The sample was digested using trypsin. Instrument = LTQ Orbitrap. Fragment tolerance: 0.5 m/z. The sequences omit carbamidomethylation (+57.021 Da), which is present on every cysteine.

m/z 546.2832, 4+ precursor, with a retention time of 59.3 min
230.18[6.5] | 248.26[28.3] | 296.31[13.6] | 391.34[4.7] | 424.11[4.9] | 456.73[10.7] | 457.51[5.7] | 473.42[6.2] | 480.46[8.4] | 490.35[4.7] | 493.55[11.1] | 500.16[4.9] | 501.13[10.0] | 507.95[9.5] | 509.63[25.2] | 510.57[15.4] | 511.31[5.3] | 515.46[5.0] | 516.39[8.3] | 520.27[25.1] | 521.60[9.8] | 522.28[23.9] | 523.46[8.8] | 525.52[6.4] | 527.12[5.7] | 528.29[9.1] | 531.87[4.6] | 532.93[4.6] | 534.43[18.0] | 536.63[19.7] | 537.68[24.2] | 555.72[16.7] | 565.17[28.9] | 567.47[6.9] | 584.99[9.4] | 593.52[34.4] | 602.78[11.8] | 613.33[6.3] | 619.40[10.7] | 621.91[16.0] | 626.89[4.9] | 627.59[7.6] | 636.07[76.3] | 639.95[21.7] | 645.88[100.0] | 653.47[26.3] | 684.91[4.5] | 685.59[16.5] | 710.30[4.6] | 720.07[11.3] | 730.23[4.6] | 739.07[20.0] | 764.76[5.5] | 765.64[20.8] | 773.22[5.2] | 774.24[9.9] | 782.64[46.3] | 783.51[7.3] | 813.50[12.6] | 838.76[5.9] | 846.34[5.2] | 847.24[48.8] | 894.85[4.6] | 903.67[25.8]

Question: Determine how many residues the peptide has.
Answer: 18 residues in total.

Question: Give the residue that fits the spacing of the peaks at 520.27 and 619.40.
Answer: The residue matching the gap of 99.13 is valine (V), residue mass 99.07.

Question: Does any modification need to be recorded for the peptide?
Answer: Yes, the peptide has a heavy SILAC label on R2 and a heavy SILAC label on K18.

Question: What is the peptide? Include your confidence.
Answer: LR(+6)DEVSGNHLHVCYIETK(+6) (near certain)

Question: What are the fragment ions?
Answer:
528.29 y8^2
584.99 y9^2
653.47 y10^2
710.30 y11^2
739.07 y12^2
782.64 y13^2
391.34 b3
520.27 b4
619.40 b5
507.95 b9^2
248.26 a2

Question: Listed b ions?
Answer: b3, b4, b5 and b9.

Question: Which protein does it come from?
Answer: Transposon Ty1-BL Gag-Pol polyprotein (TY1B-BL, Q12490), residues 1713 to 1730; the same sequence is also encoded elsewhere (other genes: 15).

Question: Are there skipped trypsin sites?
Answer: No missed sites.

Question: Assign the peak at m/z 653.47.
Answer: m/z 653.47 is labelled y10^2, which refers to the last 10 residues (HLHVCYIETK), charge 2+.